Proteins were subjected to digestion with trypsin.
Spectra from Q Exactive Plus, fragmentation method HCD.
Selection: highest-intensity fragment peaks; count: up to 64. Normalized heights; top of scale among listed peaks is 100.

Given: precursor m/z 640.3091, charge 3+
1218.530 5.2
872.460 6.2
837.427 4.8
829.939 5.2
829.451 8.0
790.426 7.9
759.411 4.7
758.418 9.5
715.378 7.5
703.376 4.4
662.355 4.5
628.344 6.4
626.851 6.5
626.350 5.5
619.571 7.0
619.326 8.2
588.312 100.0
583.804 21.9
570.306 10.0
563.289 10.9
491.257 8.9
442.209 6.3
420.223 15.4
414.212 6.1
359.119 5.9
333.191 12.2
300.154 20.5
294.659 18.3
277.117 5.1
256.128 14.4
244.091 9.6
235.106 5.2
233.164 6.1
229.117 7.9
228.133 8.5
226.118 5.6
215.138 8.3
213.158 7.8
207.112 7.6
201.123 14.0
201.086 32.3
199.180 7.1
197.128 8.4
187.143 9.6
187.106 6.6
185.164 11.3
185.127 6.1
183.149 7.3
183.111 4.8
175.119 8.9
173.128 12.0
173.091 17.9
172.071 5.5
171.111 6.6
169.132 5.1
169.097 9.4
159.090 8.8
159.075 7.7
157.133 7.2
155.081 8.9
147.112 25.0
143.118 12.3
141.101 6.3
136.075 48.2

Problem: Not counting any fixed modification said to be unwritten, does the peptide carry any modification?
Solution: No modification to report.

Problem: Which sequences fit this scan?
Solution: AEVLNEDFENGIPASWK
Match confidence: 99%

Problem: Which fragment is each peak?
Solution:
588.31 → y5
201.09 → b2
147.11 → y1
300.15 → b3
294.66 → y5^2
173.09 → a2
420.22 → y3
256.13 → int(PAS)
201.12 → int(EV-CO)
143.12 → int(GI-CO)
333.19 → y2
185.16 → int(VL-CO)
570.31 → y5-H2O
244.09 → int(NE)
758.42 → y7
169.10 → int(PA)
491.26 → y4
159.09 → imm. W
228.13 → int(LN)
229.12 → int(EV)
213.16 → int(VL)
159.08 → int(AS)
171.11 → int(GI)
442.21 → int(PASW)
141.10 → int(PA-CO)
872.46 → y8
359.12 → int(NED)
172.07 → int(NG)
1218.53 → b11
277.12 → int(FE)

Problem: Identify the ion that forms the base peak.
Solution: m/z 588.312 corresponds to y5, i.e. the last 5 residues (PASWK), charge 1+.

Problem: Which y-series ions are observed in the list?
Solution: y1, y2, y3, y4, y5, y7 and y8.

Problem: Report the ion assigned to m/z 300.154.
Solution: For m/z 300.154, the assignment is b3: the first 3 residues (AEV), charge 1+.